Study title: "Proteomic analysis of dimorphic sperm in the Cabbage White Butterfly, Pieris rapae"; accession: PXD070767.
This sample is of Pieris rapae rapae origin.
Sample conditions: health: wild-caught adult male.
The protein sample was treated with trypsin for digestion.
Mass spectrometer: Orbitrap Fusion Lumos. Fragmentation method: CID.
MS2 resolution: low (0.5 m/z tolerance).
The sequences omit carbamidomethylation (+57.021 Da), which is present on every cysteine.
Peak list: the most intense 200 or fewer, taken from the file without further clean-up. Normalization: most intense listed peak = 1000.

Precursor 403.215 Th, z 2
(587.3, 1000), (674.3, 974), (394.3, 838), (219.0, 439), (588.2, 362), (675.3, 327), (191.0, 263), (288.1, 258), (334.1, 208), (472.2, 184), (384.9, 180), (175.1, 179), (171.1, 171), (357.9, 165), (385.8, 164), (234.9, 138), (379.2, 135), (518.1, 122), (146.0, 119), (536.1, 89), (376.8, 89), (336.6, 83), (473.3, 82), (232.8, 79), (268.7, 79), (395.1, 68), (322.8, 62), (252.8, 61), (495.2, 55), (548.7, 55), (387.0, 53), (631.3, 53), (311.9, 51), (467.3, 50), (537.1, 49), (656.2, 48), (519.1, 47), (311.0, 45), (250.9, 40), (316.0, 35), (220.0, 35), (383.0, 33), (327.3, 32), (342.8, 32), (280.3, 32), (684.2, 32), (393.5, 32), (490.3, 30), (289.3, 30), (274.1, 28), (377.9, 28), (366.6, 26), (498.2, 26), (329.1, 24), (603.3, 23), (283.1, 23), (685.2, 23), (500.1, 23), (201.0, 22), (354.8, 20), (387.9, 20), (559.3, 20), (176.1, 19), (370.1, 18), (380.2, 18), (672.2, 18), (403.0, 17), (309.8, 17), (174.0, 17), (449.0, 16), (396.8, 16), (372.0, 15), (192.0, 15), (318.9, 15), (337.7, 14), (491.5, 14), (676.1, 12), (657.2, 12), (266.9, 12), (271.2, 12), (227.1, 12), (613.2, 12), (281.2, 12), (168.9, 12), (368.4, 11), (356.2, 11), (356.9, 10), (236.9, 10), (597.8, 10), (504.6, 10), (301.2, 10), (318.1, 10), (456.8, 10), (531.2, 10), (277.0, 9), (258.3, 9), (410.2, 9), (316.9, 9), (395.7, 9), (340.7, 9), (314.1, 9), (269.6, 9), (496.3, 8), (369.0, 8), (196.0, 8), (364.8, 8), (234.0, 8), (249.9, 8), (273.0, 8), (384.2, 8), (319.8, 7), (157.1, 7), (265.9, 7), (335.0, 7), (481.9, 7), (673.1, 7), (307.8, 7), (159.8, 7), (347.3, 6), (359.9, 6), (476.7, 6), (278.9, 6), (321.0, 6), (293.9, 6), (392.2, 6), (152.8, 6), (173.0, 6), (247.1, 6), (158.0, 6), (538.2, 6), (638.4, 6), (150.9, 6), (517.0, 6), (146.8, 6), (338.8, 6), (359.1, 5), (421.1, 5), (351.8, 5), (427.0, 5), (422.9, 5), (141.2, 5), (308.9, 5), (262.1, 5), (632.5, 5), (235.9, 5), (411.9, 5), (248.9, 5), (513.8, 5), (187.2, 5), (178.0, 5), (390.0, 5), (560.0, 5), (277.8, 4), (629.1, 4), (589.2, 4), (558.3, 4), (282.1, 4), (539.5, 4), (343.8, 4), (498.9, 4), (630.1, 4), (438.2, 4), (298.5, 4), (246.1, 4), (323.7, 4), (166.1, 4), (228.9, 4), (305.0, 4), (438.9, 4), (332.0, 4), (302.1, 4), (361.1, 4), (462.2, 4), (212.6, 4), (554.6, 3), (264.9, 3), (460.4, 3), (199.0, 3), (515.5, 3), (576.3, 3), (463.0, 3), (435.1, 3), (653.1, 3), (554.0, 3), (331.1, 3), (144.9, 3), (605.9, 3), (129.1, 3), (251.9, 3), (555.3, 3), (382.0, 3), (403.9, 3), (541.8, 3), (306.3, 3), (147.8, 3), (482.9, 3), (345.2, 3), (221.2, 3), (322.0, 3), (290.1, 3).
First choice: MSDAILR [0.95]
Modifications: none
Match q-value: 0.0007
Stretches of unproven order: A4-I5
Interpreted peaks: {"175.1": "y1", "191.0": "a2", "201.0": "b2-H2O", "219.0": "b2", "288.1": "y2", "316.0": "b3-H2O", "334.1": "b3", "394.3": "parent-H2O^2", "472.2": "y4", "500.1": "b5-H2O", "518.1": "b5", "519.1": "b5+i", "587.3": "y5", "588.2": "y5+i", "603.3": "a6", "631.3": "b6", "632.5": "b6+i", "674.3": "y6", "675.3": "y6+i"}